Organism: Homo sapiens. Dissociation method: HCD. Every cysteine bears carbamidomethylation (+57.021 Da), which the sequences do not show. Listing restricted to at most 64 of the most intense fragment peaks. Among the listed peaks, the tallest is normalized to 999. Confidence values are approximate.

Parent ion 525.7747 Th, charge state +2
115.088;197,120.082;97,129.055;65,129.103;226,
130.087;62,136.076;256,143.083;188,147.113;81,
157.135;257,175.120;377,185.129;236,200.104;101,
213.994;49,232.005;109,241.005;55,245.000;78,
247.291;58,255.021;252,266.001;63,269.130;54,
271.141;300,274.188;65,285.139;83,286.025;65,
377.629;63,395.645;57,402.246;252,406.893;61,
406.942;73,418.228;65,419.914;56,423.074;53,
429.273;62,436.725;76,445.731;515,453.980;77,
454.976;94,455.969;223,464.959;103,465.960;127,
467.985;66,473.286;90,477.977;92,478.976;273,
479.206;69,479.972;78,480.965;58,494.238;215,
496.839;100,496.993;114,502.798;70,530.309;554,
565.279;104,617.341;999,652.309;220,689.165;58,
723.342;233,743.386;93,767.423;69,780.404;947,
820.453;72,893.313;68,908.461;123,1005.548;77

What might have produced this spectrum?
AAQYSGAQVR
Certainty: very strong
Lower-ranked matches: none close

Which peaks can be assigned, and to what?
[(175.120, "y1"), (274.188, "y2"), (402.246, "y3"), (473.286, "y4"), (530.309, "y5"), (617.341, "y6"), (780.404, "y7"), (908.461, "y8"), (143.083, "b2"), (271.141, "b3"), (445.731, "y8-H2O++"), (115.088, "a2"), (200.104, "internal AQ"), (136.076, "imm(Y)")]